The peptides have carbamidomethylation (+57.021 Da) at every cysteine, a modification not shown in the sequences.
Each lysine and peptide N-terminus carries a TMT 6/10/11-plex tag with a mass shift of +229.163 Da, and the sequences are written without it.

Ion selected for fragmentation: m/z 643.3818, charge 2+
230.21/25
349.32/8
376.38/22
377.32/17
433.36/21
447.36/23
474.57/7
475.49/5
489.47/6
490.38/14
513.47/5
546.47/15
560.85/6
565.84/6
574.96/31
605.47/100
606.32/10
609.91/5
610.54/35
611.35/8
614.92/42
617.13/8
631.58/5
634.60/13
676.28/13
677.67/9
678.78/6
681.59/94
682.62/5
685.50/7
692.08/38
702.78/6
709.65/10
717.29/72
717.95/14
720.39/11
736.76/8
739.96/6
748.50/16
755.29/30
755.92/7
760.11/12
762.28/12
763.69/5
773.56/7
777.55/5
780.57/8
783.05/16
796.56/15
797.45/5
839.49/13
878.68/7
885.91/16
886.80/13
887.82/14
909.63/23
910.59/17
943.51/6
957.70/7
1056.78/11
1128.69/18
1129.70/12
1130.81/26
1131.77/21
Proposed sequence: FLDAYAK, 99%
Elemental formula: C56[13C]8H98N10[15N]2O15 | Calculated mass: 1284.7484 Da | Bond coverage: 6 of 6 | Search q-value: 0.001 | Organism: Mus musculus | Order not shown by the fragments: none
Annotated peaks:
349.32 → a1
376.38 → y1
377.32 → b1
447.36 → y2
490.38 → b2
605.47 → b3
606.32 → b3 M+1
610.54 → y3
611.35 → y3 M+1
634.60 → precursor-H2O 2+
681.59 → y4
682.62 → y4 M+1
796.56 → y5
797.45 → y5 M+1
839.49 → b5
909.63 → y6
910.59 → b6

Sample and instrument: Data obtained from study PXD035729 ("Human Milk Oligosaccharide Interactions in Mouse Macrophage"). Taxonomy: Mus musculus. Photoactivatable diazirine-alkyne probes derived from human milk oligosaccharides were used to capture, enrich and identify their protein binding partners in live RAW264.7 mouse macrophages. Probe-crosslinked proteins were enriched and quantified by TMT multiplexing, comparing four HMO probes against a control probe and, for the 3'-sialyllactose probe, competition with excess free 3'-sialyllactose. Conditions of this sample: strain: RAW 264.7; material: macrophage cells; extract: streptavidin enrichment of probe-crosslinked proteins. The digestion used trypsin. The data were collected using CID fragmentation. Expect fragment mass errors of up to 0.5 m/z.